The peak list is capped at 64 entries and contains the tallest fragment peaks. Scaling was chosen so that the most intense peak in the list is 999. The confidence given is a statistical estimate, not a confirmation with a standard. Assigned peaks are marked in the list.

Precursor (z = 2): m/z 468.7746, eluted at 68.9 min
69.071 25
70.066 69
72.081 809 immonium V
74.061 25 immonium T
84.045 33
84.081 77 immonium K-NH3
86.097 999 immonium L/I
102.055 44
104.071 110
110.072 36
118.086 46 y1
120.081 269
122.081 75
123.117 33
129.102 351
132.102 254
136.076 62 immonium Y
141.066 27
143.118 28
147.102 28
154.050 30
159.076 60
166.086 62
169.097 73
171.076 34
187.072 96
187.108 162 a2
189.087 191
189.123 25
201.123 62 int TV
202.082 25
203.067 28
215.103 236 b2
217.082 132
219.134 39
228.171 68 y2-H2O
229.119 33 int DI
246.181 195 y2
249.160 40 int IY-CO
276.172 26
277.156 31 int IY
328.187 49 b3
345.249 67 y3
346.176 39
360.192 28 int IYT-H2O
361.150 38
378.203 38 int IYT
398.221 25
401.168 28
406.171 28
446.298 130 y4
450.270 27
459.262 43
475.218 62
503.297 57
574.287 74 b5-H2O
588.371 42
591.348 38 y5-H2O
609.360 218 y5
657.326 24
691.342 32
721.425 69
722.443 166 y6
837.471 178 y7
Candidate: VDIYTVKV
Confidence in the match: firm
Modified residues: none
Explained intensity: 59%
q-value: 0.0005
Protein: Protein arginine N-methyltransferase 1 (PRMT1, Q99873)

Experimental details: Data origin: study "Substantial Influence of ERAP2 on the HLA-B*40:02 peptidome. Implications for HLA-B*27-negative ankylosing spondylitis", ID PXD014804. The sample originates from Homo sapiens. The study asks how the aminopeptidase ERAP2 shapes the peptide repertoire presented by HLA-B*40:02, an MHC class I allele linked to ankylosing spondylitis. HLA-B*40:02-bound peptides from wild-type and CRISPR ERAP2-knockout C1R-B*40:02 transfectant cells were compared by label-free quantitative LC-MS/MS, with three independent preparations per cell line. Conditions of this sample: strain: HMy2.C1R transfected with HLA-B*40:02; material: B lymphoblastoid cells; extract: HLA class I-bound peptides (W6/32 immunoaffinity, acid elution). Proteolytic digestion was not part of the sample preparation. Instrument: Q Exactive, HCD.